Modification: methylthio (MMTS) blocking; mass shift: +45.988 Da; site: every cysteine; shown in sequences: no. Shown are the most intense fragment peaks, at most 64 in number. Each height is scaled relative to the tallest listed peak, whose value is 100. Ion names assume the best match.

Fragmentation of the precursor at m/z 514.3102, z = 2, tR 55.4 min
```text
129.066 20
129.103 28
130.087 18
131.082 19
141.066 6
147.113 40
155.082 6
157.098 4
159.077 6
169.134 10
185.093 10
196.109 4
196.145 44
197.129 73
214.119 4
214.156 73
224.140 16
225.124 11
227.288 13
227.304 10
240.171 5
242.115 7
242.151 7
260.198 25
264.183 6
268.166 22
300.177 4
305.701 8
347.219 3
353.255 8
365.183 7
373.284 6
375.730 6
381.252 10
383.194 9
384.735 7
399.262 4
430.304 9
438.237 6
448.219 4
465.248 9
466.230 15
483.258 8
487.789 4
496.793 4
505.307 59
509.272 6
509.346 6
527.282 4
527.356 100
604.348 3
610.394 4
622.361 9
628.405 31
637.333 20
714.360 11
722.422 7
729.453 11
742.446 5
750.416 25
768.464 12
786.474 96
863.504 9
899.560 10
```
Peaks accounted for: {"147.113": "y(1) +K", "260.198": "y(2) +L", "373.284": "y(3) +L", "430.304": "y(4) +G", "527.356": "y(5) +P", "264.183": "y(5)++", "628.405": "y(6) +T", "729.453": "y(7) +T", "786.474": "y(8) +G", "899.560": "y(9) +I", "242.151": "b(2) +QI", "129.103": "y(1)-H2O", "130.087": "y(1)-NH3", "610.394": "y(6)-H2O", "305.701": "y(6)-H2O++", "768.464": "y(8)-H2O", "384.735": "y(8)-H2O++", "224.140": "b(2)-H2O", "225.124": "b(2)-NH3", "383.194": "b(4)-NH3", "483.258": "b(5)-H2O", "637.333": "b(7)-H2O", "750.416": "b(8)-H2O", "863.504": "b(9)-H2O", "214.156": "a(2)", "505.307": "precursor-H2O++", "131.082": "internal GT-CO", "141.066": "internal GT-H2O", "155.082": "internal PG", "159.077": "internal GT", "268.166": "internal PGL", "381.252": "internal PGLL"}
Proposed peptide: QIGTTPGLLK (99%)
Modified residues: none; Molecular formula: C46H82N12O14; Monoisotopic mass: 1026.6073 Da; Share of listed intensity explained: 68%; Measured neutral mass: 1026.606 Da; Order taken from the database: none

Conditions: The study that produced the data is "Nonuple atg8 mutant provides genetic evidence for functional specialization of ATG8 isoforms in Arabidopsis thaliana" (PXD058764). The material is from Arabidopsis thaliana. Cleaved with trypsin. Instrument: Orbitrap Exploris 480; fragmentation: HCD.